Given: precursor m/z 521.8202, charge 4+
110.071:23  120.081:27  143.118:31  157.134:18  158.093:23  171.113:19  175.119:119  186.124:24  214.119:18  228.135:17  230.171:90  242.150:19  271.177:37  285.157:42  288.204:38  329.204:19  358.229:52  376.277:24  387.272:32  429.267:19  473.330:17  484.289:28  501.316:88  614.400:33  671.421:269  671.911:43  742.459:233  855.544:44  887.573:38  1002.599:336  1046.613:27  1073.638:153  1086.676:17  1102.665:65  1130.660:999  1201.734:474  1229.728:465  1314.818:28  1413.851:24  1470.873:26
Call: [+229.1629]-QATK[+229.1629]DAGVIAGLNVLR
Conf.: high
Chemical formula: C86[13C]8H164N24[15N]2O26; Calculated mass: 2083.2519 Da; Precursor mass error: -0.1 ppm; Cleavages seen: 14 of 15; Measured neutral mass: 2083.252 Da; Residues whose order the peaks leave open: T3-K4
Interpreted peaks:
b7: 1130.660
a8: 1201.734
b8: 1229.728
b5: 1002.599
y6: 671.421
y7: 742.459
b6: 1073.638
y1: 175.119
whole tag: 230.171
y4: 501.316
a7: 1102.665
b1: 358.229
y8: 855.544
b9++: 671.911
int GLN: 285.157
y2: 288.204
b4: 887.573
y2-NH3: 271.177
y5: 614.400
y3: 387.272
int GL-CO: 143.118
y4-NH3: 484.289
b11: 1470.873
int NV-CO: 186.124
b10: 1413.851
y1-NH3: 158.093
int IAG: 242.150
int GL: 171.113
b2: 429.267
int NV: 214.119
int LN: 228.135

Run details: The specimen is from Homo sapiens. The protease used was trypsin. These spectra were measured on Q Exactive HF-X. The software merged each recognised isotope cluster into one peak at charge 1.